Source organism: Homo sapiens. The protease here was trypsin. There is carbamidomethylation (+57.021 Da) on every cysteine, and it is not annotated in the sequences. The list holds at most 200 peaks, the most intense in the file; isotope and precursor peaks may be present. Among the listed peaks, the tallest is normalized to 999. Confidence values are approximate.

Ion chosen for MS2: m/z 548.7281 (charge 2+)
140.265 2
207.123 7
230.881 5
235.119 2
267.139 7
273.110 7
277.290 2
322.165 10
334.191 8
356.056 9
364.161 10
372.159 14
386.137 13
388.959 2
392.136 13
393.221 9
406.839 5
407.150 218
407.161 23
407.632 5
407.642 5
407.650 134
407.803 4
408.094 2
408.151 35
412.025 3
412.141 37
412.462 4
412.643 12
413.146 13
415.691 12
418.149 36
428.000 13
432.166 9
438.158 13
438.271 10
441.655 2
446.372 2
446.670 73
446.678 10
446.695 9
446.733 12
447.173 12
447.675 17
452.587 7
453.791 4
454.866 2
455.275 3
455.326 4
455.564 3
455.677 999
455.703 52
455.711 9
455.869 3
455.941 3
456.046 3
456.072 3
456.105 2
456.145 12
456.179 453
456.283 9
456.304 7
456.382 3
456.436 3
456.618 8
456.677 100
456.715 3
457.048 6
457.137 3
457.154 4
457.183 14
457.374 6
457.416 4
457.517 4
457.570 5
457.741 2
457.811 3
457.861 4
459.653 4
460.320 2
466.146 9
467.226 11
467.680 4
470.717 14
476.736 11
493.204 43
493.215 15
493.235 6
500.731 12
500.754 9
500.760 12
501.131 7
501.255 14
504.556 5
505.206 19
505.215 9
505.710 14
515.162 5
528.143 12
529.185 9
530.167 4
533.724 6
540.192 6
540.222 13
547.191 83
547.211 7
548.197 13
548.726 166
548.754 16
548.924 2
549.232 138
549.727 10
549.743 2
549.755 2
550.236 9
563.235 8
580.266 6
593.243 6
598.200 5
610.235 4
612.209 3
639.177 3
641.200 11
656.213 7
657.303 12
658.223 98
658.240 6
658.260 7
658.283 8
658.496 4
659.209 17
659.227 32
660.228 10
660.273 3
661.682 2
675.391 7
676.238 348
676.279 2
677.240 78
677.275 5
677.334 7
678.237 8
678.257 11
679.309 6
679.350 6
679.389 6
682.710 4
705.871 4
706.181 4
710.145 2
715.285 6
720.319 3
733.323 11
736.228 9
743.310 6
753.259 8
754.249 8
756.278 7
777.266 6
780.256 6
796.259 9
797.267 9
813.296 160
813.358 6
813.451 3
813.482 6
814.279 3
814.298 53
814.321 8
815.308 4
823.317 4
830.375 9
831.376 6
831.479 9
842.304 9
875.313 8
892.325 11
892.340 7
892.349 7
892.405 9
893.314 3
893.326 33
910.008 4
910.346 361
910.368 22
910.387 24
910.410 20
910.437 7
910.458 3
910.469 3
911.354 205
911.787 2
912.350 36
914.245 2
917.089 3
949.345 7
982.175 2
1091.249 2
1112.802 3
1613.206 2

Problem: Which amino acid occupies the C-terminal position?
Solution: It is arginine (R).

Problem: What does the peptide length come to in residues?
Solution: It contains 8 residues.

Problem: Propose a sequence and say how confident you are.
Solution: SVPHEEY(ph)R
Confidence: 99%

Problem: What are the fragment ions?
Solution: y6++ (455.677); y6 (910.346); y4 (676.238); y5++ (407.150); p++ (548.726); y5 (813.296); p++ 13C (549.232); y4-H2O (658.223); y4 13C (677.240); y6-H2O++ (446.670); int(PHEE) (493.204); y2 (418.149); y6-NH3 (893.326); y7++ (505.206); y4-NH3 (659.209); y7++ 13C (505.710); y6-H2O (892.325); int(PHE) (364.161); y5-NH3 13C (797.267); y3-H2O (529.185); y5-NH3 (796.259); int(PH-CO) (207.123); b6 (679.309); y3-NH3 (530.167); int(HEEY(ph)) (639.177); int(PH) (235.119)

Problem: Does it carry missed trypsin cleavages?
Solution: None.

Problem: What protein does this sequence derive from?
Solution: Myelin expression factor 2 (MYEF2, Q9P2K5), residues 311 to 318.